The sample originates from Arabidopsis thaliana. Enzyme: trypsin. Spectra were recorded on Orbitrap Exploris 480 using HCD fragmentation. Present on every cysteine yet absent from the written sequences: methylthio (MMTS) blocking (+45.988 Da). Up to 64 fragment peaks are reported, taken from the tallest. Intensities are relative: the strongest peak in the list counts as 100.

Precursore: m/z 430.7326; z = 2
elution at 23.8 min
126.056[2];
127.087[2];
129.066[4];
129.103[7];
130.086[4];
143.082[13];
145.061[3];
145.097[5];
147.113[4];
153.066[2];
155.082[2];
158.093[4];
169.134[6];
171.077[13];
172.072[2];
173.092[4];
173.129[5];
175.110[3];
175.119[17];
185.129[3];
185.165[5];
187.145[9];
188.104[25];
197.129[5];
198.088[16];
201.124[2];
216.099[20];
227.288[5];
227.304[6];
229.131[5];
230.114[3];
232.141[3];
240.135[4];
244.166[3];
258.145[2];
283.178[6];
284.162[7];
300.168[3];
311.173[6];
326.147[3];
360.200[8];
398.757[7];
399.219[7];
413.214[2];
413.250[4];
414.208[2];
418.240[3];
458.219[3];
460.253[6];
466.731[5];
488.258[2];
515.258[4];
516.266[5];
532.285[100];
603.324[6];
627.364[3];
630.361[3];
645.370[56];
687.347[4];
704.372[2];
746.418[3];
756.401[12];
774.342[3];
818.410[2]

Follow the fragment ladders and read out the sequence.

Precursor record: m/z 430.7326 | charge 2+ | neutral mass 859.451 Da.

y fragments, read from the C-terminus, starting with one water and one proton (19.018):
y1 175.119: +156.101 = R
y2 232.141: +57.022 = G
y3 360.200: +128.059 = Q
y5 532.285: +172.085 = a gap, perhaps A + T
y6 645.370: +113.085 = L/I
y7 746.418: +101.048 = T
MH+ minus the last y ion: 114.04 = N

Combined: NTL[gap 172.085]QGR. These steps give only the mass of each gap. Mass does not tell L from I, so L stands for either.

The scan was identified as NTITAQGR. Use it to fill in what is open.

172.085: TA, 172.085 by calculation
Peptide mass: 859.451 Da (calculated).

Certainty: firm
Matched peaks: 175.119: y1+, 232.141: y2+, 360.200: y3+, 532.285: y5+, 645.370: y6+, 746.418: y7+, 216.099: b2+, 158.093: y1-NH3+, 414.208: y4-NH3+, 515.258: y5-NH3+, 627.364: y6-H2O+, 198.088: b2-H2O+, 311.173: b3-H2O+, 188.104: a2+, 145.097: TA-CO internal, 155.082: TA-H2O internal, 173.092: TA internal